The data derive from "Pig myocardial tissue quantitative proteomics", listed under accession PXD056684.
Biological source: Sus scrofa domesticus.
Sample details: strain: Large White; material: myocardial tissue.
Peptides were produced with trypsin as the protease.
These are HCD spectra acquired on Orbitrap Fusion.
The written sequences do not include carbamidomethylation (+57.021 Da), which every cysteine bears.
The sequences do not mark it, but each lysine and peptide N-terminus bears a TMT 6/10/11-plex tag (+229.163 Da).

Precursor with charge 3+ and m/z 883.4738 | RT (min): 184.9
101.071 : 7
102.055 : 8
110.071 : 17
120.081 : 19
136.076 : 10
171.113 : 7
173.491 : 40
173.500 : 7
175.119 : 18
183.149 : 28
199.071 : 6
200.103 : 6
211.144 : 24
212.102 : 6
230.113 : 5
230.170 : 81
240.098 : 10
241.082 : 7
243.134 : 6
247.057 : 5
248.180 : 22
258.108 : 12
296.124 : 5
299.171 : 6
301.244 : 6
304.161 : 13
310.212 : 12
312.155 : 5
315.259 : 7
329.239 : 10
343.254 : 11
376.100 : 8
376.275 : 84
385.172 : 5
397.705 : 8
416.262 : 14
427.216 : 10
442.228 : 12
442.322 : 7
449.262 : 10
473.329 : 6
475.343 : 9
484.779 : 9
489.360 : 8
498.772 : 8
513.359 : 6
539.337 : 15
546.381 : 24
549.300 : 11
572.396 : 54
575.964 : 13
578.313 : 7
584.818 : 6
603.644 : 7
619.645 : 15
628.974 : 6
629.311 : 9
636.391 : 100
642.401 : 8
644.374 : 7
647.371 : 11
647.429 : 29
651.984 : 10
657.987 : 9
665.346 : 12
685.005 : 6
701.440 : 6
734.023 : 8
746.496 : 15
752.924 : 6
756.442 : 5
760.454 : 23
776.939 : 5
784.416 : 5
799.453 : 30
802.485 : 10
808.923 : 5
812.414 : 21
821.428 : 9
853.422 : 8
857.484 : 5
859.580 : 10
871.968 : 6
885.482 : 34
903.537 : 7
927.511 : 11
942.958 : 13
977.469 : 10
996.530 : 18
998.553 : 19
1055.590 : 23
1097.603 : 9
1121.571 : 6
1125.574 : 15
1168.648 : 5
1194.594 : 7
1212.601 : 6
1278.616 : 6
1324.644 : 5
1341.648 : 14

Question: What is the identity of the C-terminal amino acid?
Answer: K, lysine.

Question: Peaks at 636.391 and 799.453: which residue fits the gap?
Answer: gap=163.062; residue=tyrosine (Y); residue mass=163.063

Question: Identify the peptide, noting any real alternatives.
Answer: YGQSFALESEPIVAQYPYK, probability 99%

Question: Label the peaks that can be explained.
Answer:
  101.071 imm Q
  102.055 imm E
  120.081 imm F
  136.076 imm Y
  230.170 tag ion
  299.171 int VAQ
  310.212 int PIV
  376.275 y1
  427.216 int SEPI
  539.337 y2
  578.313 b3
  636.391 y3
  665.346 b4
  784.416 a5
  799.453 y4
  812.414 b5
  927.511 y5
  996.530 b7
  998.553 y6
  1097.603 y7
  1125.574 b8
  1194.594 b9-H2O
  1212.601 b9
  1341.648 b10

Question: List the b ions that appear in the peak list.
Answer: b3, b4, b5, b7, b8, b9 and b10.